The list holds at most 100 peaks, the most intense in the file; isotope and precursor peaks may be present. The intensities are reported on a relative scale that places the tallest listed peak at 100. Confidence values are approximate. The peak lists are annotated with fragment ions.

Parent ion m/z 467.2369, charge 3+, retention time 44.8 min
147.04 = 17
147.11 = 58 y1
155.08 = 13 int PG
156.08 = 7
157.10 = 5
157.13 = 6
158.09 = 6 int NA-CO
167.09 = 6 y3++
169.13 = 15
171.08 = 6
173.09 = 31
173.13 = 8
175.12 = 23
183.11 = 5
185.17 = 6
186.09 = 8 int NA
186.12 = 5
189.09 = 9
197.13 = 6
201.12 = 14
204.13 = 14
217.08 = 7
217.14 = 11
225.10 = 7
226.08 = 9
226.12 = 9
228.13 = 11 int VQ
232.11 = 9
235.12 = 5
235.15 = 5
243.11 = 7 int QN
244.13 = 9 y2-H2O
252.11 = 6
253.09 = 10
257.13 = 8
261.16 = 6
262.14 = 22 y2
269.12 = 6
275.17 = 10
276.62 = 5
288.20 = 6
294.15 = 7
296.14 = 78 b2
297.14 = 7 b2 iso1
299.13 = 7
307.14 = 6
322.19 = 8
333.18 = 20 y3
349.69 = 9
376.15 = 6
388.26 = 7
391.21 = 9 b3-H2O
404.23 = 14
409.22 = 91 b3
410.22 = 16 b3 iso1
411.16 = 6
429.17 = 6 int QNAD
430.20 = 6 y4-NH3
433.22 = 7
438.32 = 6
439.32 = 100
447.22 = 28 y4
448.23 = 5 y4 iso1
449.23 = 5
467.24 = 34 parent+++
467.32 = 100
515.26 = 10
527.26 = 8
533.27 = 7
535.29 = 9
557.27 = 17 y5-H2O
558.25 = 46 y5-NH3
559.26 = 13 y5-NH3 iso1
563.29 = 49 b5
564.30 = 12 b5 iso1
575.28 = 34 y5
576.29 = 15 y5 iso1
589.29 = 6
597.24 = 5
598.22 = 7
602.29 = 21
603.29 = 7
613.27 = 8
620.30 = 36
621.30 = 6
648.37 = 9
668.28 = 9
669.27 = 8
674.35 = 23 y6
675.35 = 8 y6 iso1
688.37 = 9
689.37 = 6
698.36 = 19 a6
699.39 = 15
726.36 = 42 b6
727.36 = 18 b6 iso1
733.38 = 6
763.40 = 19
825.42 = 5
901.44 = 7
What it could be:
1. TH[Carbamidomethyl]LPGYVQNADK - 50%
2. [Carbamidomethyl]-THLPGYVQNADK - 25%
Same sequence; the site is what is uncertain.

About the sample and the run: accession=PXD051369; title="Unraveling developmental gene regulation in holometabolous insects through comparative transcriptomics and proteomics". Origin (species): Bombyx mori. Digestion protease: trypsin. Spectra were recorded on Orbitrap Exploris 480 using HCD fragmentation.